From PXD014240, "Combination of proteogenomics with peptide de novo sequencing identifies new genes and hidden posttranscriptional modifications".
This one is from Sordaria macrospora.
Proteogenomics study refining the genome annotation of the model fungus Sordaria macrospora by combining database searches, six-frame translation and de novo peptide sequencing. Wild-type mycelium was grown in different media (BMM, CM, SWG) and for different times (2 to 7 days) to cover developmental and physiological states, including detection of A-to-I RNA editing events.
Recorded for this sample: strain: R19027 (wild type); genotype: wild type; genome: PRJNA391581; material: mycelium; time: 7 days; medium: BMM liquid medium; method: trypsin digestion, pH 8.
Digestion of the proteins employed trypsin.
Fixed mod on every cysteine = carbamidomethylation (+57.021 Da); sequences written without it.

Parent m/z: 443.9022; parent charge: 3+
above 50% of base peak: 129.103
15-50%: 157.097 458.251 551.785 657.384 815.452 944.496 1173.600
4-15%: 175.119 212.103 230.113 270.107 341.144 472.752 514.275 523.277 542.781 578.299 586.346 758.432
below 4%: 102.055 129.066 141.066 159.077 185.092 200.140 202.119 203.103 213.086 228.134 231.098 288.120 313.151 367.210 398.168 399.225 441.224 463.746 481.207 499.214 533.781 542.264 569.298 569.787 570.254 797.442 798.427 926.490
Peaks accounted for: 175.119 y1; 458.251 y3; 586.346 y4; 657.384 y5; 758.432 y6; 815.452 y7; 944.496 y8; 472.752 y8++; 523.277 y9++; 551.785 y10++; 1173.600 y11; 157.097 b2; 228.134 b3; 578.299 b12++; 441.224 y3-NH3; 797.442 y7-H2O; 798.427 y7-NH3; 399.225 y7-H2O++; 926.490 y8-H2O; 463.746 y8-H2O++; 514.275 y9-H2O++; 542.781 y10-H2O++; 129.103 a2; 200.140 a3; 129.066 internal-AG; 141.066 internal-GT-H2O; 159.077 internal-GT; 203.103 internal-TE-CO; 212.103 internal-AGT-H2O; 213.086 internal-TE-H2O; 230.113 internal-AGT; 231.098 internal-TE; 270.107 internal-GTE-H2O; 288.120 internal-GTE; 102.055 Imm-E
Rank 1: GVAGTEGTAKPWR 0.99
PTMs: none; Monoisotopic mass: 1328.6837 Da; Precursor error: +0.8 ppm; Intensity explained: 94%; Bond coverage: 10 of 12; Source protein: Protein phosphatase methylesterase 1 (SMACR_00231, A0A8S9A1D1); Residues: 341-353; Species: Sordaria macrospora; Precursor neutral mass: 1328.685 Da; Order not shown by the fragments: G1-V2, P11-W12